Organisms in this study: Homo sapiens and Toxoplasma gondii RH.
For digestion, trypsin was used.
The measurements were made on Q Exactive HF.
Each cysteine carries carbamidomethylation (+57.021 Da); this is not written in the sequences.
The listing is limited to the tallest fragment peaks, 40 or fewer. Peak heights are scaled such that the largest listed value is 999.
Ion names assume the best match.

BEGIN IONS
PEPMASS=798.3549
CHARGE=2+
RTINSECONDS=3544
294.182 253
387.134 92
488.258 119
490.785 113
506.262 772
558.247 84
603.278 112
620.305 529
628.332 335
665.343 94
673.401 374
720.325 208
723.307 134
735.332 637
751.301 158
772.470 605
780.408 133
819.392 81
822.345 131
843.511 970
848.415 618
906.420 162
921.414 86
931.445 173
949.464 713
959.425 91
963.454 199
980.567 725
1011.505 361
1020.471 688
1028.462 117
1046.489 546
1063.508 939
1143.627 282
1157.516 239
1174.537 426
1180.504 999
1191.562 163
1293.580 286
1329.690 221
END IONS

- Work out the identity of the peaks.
  m/z 294.182: y2 +FK
m/z 506.262: y4 +PD
m/z 620.305: y5 +N
m/z 735.332: y6 +D
m/z 848.415: y7 +L
m/z 949.464: y8 +T
m/z 1063.508: y9 +N
m/z 1191.562: y10 +Q
m/z 603.278: y5-17
m/z 931.445: y8-18
m/z 1046.489: y9-17
m/z 1174.537: y10-17
m/z 387.134: b4-18

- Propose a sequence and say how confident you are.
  {"MDGTQNTLDNPDFK": 0.99}
Likely interfering peptide: YTGEYHAVAISGAVR (2+, m/z 797.41): y7 673.401, b6 751.301, y8 772.470, b7 822.345, y9 843.511, b8 921.414, y10 980.567, y11 1143.627, y13 1329.690